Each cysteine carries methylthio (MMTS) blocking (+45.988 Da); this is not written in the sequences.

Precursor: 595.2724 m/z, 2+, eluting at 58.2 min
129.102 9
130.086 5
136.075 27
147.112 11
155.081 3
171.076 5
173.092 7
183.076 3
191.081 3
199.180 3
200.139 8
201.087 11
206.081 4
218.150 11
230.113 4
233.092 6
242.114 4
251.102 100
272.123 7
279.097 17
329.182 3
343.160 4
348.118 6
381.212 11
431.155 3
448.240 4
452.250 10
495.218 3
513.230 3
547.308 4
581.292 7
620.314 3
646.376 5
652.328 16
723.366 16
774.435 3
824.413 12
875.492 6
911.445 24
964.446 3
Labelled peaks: 129.102 -> y1-H2O, 130.086 -> y1-NH3, 136.075 -> imm. Y, 147.112 -> y1, 155.081 -> TA-H2O internal, 173.092 -> TA internal, 183.076 -> AE-H2O internal, 200.139 -> y2-H2O, 201.087 -> AE internal, 218.150 -> y2, 251.102 -> a2, 272.123 -> AAE internal, 279.097 -> b2, 343.160 -> AAEA internal, 348.118 -> b3-H2O, 381.212 -> y3, 452.250 -> y4, 581.292 -> y5, 652.328 -> y6, 723.366 -> y7, 824.413 -> y8, 911.445 -> y9
Potential peptides:
  DYSTAAEAYAK: 0.99
Molecular formula: C52H76N12O20; Calculated monoisotopic mass: 1188.5299 Da; Precursor mass error: +0.3 ppm; Backbone bonds with an ion: 9 of 10; Protein: Metallo-beta-lactamase domain-containing protein (AXG93_3960s1260, A0A176VJW4); Protein positions: 90-100; Species: Marchantia polymorpha; Measured neutral mass: 1188.530 Da

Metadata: The sample was prepared from Marchantia polymorpha. Peptides were produced with trypsin as the protease. MS/MS on Orbitrap Exploris 480, fragmentation by HCD.